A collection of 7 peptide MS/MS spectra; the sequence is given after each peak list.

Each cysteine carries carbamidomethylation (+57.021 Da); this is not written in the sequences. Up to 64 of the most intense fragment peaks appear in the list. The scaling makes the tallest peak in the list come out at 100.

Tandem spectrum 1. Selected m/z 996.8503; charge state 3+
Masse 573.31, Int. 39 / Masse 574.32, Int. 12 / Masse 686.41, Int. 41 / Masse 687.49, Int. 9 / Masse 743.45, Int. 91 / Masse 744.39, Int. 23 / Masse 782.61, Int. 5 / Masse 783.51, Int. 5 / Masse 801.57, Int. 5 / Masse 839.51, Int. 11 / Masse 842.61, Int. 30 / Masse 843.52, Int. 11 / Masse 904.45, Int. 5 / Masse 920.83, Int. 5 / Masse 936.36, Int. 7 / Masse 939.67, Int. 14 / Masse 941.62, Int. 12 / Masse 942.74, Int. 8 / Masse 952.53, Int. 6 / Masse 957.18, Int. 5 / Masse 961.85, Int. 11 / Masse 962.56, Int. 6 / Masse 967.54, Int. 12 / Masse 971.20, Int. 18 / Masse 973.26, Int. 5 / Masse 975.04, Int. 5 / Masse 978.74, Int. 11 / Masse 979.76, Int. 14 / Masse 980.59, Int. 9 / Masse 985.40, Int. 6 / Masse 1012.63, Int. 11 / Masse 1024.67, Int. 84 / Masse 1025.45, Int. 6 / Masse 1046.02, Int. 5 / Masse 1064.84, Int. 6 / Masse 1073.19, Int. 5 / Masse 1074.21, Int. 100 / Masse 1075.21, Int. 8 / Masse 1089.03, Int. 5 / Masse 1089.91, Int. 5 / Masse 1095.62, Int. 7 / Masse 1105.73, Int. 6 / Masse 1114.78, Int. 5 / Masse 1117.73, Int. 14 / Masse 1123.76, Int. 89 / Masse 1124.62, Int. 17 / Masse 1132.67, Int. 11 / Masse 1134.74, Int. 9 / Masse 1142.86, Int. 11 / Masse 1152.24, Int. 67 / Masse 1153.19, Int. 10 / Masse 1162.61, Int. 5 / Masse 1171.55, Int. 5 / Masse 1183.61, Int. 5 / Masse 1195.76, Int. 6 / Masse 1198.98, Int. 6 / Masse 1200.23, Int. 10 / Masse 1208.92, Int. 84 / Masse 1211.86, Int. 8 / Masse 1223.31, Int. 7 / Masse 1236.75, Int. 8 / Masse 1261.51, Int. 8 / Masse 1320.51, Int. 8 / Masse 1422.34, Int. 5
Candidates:
1. LSTGAIEEAIM[Oxidation]TSEDIAEVAVVGIPDTLK: 90%
Bonds covered: 11 of 28
Precursor neutral mass: 2987.529 Da
Annotated peaks: 573.31 y5; 574.32 y5 isotope; 686.41 y6; 687.49 y6 isotope; 743.45 y7; 744.39 y7 isotope; 839.51 b16(2+); 842.61 y8; 843.52 y8 isotope; 939.67 b18(2+); 941.62 y9; 942.74 y9 isotope; 967.54 b10-18; 985.40 b10; 1012.63 y10; 1024.67 b20(2+); 1074.21 b21(2+); 1123.76 b22(2+); 1132.67 b11; 1152.24 b23(2+); 1208.92 b24(2+); 1320.51 b13

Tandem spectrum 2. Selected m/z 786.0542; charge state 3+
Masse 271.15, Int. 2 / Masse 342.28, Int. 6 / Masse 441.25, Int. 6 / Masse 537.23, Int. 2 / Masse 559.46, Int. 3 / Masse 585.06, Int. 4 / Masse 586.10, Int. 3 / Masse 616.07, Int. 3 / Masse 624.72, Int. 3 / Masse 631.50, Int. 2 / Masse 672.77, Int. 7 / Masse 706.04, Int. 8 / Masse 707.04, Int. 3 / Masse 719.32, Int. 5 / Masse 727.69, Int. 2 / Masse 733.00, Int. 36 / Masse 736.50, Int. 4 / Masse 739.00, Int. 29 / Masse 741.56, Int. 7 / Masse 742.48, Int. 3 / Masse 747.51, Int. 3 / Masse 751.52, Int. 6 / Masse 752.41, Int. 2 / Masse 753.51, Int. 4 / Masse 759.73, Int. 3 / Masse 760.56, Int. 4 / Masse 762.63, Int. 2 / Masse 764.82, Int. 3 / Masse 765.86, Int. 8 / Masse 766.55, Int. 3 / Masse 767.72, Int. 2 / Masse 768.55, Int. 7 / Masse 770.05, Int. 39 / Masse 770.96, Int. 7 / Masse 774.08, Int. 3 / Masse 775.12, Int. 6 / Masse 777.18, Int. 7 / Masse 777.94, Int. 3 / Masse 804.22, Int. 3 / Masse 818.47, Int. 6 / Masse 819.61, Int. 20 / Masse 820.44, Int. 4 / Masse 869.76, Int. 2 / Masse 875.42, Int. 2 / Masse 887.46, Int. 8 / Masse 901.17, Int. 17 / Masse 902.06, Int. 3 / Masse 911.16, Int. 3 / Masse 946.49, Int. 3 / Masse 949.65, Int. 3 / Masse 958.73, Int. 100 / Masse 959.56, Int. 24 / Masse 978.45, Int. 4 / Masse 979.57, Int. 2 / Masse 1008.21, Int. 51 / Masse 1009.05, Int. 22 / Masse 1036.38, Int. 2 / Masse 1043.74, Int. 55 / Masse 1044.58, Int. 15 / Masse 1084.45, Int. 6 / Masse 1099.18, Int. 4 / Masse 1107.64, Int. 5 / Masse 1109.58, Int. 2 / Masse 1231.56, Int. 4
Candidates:
1. AAQAVDYVGAGTVEFIMDKDQK: 90%
Bonds covered: 9 of 21
Precursor neutral mass: 2355.141 Da
Annotated peaks: 271.15 b3; 342.28 b4; 441.25 b5; 706.04 y12(2+); 719.32 b7; 739.00 y20(3+); 741.56 y13(2+); 770.05 y14(2+); 818.47 b8; 819.61 y15(2+); 875.42 b9; 901.17 y16(2+); 946.49 b10; 958.73 y17(2+); 1008.21 y18(2+); 1043.74 y19(2+); 1107.64 y20(2+)

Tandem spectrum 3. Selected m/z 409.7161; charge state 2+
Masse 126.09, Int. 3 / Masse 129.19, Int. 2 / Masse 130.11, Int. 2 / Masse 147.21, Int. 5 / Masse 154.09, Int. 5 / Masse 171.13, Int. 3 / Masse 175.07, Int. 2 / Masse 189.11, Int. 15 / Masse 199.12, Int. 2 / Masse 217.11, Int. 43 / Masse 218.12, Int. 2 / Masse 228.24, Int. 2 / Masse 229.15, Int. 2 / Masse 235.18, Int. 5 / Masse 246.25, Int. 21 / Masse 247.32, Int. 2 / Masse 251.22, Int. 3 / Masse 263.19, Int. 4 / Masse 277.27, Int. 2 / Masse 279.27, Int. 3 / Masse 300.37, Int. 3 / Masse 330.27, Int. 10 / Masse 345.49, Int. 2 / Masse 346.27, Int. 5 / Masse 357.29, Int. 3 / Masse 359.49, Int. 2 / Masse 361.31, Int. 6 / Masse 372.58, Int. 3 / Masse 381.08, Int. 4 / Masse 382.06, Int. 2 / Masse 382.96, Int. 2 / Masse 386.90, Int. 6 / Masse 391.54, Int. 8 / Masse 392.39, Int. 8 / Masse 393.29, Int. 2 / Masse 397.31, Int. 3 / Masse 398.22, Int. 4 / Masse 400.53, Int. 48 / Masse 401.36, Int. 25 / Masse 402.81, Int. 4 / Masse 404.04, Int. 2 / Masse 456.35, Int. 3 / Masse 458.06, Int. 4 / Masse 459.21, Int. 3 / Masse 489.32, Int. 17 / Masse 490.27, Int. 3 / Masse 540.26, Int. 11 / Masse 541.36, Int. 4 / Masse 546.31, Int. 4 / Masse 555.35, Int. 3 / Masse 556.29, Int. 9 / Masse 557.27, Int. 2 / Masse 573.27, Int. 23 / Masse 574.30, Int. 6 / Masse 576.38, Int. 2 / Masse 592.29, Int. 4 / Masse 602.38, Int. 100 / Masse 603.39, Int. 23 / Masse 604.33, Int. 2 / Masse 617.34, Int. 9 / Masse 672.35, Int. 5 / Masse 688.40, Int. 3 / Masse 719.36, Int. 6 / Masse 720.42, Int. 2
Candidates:
1. SELQDVK: 98%
Bonds covered: 5 of 6
Precursor neutral mass: 817.418 Da
Annotated peaks: 129.19 y1-18; 130.11 y1-17; 147.21 y1; 189.11 a2; 199.12 b2-18; 217.11 b2; 228.24 y2-18; 246.25 y2; 330.27 b3; 361.31 y3; 400.53 parent-18(2+); 489.32 y4; 490.27 y4 isotope; 555.35 b5-18; 556.29 b5-17; 557.27 b5-17 isotope; 573.27 b5; 574.30 b5 isotope; 602.38 y5; 603.39 y5 isotope; 672.35 b6

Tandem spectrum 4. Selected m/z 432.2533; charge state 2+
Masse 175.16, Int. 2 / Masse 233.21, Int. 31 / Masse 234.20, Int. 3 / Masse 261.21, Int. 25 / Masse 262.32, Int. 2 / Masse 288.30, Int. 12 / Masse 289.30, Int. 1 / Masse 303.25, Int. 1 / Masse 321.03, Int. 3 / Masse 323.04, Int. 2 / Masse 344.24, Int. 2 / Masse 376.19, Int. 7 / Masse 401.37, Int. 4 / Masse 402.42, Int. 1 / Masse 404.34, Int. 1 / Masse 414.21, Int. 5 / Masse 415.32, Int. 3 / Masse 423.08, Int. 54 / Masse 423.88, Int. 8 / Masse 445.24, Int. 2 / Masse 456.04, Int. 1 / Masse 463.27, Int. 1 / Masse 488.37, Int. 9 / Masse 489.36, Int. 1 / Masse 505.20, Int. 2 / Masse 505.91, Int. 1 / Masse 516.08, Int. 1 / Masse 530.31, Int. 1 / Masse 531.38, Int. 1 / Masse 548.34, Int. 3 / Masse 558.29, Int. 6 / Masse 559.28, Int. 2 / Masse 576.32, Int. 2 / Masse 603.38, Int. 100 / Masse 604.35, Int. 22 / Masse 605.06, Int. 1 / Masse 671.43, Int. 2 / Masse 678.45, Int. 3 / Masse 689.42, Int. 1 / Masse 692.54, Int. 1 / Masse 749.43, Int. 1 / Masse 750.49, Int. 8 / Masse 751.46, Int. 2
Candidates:
1. LFDSLLR: 95%
Bonds covered: 5 of 6
Precursor neutral mass: 862.492 Da
Annotated peaks: 233.21 a2; 261.21 b2; 288.30 y2; 376.19 b3; 401.37 y3; 402.42 y3 isotope; 423.08 parent-18(2+); 445.24 b4-18; 488.37 y4; 489.36 y4 isotope; 548.34 a5; 558.29 b5-18; 559.28 b5-18 isotope; 576.32 b5; 603.38 y5; 604.35 y5 isotope; 750.49 y6; 751.46 y6 isotope

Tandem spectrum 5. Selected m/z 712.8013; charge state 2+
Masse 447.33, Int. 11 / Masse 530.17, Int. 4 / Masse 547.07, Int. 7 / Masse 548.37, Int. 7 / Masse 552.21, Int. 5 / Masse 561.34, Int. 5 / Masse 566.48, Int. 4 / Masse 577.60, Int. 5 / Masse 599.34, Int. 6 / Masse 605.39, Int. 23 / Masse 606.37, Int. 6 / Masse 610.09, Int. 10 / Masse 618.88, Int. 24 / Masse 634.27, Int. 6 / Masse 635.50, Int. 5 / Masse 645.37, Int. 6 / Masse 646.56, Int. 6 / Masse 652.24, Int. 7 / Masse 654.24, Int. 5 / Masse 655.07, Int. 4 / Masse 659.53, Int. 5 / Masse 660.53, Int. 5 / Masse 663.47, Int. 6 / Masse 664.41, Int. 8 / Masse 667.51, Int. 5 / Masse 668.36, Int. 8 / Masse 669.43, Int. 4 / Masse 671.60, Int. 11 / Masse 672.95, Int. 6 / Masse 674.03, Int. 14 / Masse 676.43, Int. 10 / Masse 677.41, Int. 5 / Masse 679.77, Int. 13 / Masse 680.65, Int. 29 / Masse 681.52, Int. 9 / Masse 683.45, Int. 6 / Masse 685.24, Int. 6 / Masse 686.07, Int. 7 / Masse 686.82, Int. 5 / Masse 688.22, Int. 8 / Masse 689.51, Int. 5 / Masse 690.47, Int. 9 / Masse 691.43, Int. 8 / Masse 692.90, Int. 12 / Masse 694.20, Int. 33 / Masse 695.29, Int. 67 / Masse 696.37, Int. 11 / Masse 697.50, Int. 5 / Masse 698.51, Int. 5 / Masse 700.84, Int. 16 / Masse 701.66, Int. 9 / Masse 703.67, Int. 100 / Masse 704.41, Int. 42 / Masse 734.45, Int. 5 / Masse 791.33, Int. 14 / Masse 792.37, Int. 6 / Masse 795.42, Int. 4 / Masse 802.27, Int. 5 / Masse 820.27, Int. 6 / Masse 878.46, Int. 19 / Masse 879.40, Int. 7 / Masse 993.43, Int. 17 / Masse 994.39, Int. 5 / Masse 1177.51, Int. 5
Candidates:
1. GMDQDSGEGTAQTK: 99%
Bonds covered: 10 of 13
Organism: Magallana gigas
Precursor neutral mass: 1423.588 Da
Annotated peaks: 447.33 y4; 530.17 b5-17; 548.37 y5; 561.34 y11(2+); 605.39 y6; 618.88 y12(2+); 634.27 b6; 703.67 parent-18(2+); 734.45 y7; 791.33 y8; 802.27 b8-18; 820.27 b8; 878.46 y9; 879.40 y9 isotope; 993.43 y10; 994.39 y10 isotope; 1177.51 b12

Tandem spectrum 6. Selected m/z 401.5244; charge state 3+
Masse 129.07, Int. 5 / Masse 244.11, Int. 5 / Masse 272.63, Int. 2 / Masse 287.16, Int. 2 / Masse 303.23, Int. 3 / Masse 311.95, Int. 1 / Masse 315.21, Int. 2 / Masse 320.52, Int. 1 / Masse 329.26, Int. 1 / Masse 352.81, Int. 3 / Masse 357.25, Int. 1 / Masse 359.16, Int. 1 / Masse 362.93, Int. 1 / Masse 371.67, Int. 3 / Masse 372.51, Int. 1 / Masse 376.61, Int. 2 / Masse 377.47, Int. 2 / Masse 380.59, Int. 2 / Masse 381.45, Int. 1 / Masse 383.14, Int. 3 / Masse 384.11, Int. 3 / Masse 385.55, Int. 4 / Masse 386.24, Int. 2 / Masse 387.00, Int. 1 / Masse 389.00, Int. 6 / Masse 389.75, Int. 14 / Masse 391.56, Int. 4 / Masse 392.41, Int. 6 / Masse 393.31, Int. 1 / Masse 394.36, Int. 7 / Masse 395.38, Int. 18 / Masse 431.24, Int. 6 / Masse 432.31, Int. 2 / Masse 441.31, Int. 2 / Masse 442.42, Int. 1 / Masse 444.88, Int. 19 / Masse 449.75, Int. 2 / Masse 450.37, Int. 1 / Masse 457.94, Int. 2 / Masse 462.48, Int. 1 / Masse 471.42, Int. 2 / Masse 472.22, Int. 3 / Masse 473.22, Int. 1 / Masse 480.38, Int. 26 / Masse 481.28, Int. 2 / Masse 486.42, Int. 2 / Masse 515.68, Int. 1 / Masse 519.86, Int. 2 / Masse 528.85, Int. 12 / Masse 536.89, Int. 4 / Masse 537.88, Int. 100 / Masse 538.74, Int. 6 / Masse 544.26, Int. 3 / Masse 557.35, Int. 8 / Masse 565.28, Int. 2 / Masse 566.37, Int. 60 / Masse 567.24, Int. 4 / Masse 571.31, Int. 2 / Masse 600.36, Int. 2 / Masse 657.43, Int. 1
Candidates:
1. AGDATTTICHR: 99%
Bonds covered: 6 of 10
Organism: Magallana gigas
Precursor neutral mass: 1201.551 Da
Annotated peaks: 129.07 b2; 244.11 b3; 315.21 b4; 394.36 y6(2+); 444.88 y7(2+); 472.22 y3; 473.22 y3 isotope; 480.38 y8(2+); 528.85 y9-18(2+); 537.88 y9(2+); 566.37 y10(2+)

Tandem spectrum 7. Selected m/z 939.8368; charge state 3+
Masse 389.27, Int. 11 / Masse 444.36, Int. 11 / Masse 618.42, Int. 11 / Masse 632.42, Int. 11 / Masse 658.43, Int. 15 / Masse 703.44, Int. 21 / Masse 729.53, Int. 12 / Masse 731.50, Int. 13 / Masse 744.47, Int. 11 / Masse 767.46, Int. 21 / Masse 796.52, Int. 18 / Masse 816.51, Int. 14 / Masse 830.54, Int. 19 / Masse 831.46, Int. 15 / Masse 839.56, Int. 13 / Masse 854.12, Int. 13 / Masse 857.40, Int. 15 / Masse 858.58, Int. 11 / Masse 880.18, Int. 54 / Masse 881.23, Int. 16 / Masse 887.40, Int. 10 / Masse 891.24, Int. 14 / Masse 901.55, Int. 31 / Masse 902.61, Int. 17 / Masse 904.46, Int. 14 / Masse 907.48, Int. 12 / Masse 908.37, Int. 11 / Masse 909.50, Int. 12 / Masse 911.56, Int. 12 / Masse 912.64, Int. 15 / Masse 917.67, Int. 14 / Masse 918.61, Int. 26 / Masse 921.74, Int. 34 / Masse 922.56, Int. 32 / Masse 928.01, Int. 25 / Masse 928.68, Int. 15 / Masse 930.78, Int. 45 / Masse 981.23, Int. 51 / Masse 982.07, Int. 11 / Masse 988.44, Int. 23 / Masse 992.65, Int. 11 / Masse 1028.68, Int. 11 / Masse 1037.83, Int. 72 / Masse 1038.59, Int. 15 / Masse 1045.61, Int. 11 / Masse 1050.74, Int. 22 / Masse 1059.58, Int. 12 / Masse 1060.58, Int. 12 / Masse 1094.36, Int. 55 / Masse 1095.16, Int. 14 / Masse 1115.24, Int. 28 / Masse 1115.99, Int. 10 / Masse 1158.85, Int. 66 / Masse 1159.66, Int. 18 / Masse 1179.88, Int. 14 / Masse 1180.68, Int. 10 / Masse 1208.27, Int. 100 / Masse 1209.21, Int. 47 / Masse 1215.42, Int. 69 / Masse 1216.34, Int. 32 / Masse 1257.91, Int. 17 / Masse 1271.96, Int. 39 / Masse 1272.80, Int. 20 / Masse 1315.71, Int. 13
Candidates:
1. M[Oxidation]QLLEIITTPETSKDTVATAVDVGLR: 99%
Bonds covered: 14 of 25
Precursor neutral mass: 2816.489 Da
Annotated peaks: 389.27 b3; 444.36 y4; 658.43 y6; 729.53 y7; 744.47 b6; 830.54 y8; 839.56 b7-18; 857.40 b7; 880.18 y17(2+); 901.55 y9; 902.61 y9 isotope; 909.50 b16(2+); 930.78 y18(2+); 981.23 y19(2+); 1037.83 y20(2+); 1059.58 b9; 1094.36 y21(2+); 1158.85 y22(2+); 1215.42 y23(2+); 1271.96 y24(2+)

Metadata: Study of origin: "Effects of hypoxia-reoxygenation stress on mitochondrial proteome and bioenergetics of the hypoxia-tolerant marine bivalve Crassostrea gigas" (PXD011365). Sample species: Magallana gigas. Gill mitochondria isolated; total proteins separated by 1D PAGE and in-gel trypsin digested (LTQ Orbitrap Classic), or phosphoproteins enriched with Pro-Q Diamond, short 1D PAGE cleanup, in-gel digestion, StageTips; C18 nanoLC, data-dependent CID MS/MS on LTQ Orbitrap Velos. Protease for the digest: trypsin. Expect fragment mass errors of up to 0.5 m/z.